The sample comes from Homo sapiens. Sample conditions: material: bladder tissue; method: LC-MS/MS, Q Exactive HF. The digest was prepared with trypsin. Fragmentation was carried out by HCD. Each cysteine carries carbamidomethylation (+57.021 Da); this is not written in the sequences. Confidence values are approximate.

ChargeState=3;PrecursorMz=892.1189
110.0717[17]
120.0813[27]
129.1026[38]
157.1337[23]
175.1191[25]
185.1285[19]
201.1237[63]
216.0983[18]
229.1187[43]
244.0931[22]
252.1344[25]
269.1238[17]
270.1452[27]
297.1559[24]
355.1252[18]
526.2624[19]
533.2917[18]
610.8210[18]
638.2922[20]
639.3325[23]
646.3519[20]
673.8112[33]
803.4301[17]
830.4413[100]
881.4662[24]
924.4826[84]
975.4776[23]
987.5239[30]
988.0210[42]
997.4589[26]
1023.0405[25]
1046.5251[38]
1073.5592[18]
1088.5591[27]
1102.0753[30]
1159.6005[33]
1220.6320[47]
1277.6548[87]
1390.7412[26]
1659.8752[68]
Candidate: VEDGAGTAGGTVPATIGPAQPFFKEEK
Estimated confidence: 90%
Close rivals: -
Modifications: none
Formula: C119H184N30O40
Calculated mass: 2673.3286 Da
Error: +2.3 ppm
Intensity explained: 71%
Cleavages seen: 11 of 26
Taxon: Homo sapiens
Marked peaks: 120.0813: imm F, 129.1026: y1-H2O, 201.1237: a2, 216.0983: internal-GGT, 229.1187: b2, 244.0931: internal-DGA, 252.1344: internal-PAT-H2O, 270.1452: internal-PAT, 297.1559: internal-PAQ, 533.2917: y4, 610.8210: y10^2, 639.3325: y11^2, 830.4413: y15^2, 924.4826: y7, 987.5239: y19^2, 988.0210: y19^2 iso1, 997.4589: b12-H2O, 1023.0405: y20^2, 1073.5592: y21^2, 1102.0753: y22^2, 1220.6320: y10, 1277.6548: y11, 1390.7412: y12, 1659.8752: y15